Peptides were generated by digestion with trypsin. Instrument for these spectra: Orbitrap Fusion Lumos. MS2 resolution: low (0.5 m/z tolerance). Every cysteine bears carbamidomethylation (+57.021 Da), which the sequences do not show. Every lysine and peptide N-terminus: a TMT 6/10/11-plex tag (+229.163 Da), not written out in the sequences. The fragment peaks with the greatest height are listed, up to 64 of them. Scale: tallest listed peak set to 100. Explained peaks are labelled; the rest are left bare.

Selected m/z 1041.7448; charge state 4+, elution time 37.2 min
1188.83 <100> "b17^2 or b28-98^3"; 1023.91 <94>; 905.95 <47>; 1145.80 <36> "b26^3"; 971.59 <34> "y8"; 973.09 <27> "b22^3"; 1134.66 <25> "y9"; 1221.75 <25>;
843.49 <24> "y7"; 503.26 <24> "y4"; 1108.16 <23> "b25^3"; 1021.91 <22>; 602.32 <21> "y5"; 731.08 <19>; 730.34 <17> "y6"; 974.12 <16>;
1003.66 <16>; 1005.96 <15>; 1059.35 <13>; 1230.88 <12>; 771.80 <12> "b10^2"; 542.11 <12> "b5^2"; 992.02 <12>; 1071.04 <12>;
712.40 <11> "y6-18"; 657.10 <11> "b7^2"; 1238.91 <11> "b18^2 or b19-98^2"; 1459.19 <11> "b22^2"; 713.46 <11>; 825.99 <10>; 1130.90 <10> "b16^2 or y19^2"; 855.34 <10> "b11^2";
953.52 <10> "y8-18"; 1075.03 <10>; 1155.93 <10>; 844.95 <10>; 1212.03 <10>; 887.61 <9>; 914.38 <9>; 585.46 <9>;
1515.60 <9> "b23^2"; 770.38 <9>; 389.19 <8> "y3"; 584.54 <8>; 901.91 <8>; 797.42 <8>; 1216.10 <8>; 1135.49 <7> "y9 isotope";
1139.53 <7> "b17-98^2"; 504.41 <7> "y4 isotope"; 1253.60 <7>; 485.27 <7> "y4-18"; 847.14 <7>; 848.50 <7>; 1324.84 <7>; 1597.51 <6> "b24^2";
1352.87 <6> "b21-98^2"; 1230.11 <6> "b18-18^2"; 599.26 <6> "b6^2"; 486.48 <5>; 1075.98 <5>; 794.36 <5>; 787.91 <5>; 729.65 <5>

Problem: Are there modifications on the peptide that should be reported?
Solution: Yes. Modification entry: phosphorylation on S4 and phosphorylation on S11.

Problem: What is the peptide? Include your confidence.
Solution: RKGS(ph)DDDGGDS(ph)PVQDIDTPEVDLYQLQVNTLR
Match confidence: 0.85
Other contenders: RKGSDDDGGDS(ph)PVQDIDT(ph)PEVDLYQLQVNTLR - 0.10

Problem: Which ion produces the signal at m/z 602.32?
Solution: The ion y5 gives the peak at m/z 602.32; it corresponds to the last 5 residues (VNTLR), charge 1+.